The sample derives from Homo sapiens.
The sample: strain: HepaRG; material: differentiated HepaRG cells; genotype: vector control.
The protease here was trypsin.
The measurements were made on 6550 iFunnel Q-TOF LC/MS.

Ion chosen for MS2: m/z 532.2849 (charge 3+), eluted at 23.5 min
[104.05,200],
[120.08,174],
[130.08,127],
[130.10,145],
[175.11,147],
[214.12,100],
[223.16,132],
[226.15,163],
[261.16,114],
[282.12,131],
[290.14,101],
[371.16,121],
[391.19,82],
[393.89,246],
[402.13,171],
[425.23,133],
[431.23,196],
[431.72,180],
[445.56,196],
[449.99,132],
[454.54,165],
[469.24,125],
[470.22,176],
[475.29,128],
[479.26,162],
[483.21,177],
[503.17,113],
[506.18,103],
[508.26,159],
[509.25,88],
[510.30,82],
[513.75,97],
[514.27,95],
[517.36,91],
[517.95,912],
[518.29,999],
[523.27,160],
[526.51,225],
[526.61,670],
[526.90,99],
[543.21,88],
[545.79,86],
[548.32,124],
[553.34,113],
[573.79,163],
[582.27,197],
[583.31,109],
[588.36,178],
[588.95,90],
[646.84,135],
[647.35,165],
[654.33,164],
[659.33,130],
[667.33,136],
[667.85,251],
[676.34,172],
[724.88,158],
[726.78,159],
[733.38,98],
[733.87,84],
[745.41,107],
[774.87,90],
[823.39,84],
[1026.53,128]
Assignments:
  475.29 y4
  588.36 y5
  1026.53 y8
  667.85 y10(2+)
  445.56 y10(3+)
  261.16 b2
  724.88 b11(2+)
  130.08 y1-17
  573.79 y9-17(2+)
  659.33 y10-17(2+)
  526.61 parent-17(3+)
  120.08 imm. F
Ranking:
* FLK[+43.0058]HWDHLTQVK, 0.40
Neutral mass: 1593.833 Da